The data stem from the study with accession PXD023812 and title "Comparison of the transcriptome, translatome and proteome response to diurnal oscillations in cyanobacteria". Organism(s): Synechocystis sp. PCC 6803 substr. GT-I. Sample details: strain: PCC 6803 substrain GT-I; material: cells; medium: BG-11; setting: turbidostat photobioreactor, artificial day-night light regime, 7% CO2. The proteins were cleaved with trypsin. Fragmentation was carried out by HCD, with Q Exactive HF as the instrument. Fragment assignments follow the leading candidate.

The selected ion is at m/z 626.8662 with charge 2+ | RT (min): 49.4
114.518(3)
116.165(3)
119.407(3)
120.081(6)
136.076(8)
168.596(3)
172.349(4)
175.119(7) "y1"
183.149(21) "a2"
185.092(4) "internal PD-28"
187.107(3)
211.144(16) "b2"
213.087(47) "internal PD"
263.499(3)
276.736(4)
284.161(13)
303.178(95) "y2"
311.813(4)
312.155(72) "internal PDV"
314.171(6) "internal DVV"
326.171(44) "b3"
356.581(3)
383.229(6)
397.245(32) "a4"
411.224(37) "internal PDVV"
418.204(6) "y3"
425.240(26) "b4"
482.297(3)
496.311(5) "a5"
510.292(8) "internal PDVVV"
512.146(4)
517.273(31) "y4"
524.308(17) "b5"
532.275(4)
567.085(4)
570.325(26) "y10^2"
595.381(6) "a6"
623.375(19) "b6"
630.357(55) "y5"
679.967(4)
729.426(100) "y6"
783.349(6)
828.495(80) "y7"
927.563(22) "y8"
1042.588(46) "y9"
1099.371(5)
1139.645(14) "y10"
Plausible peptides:
- LPDVVVIVDQR: almost certain, 99%
Elemental formula: C56H97N15O17
Explained intensity: 90%
Organism: Synechocystis sp.
Measured neutral mass: 1251.718 Da
Stretches of unproven order: none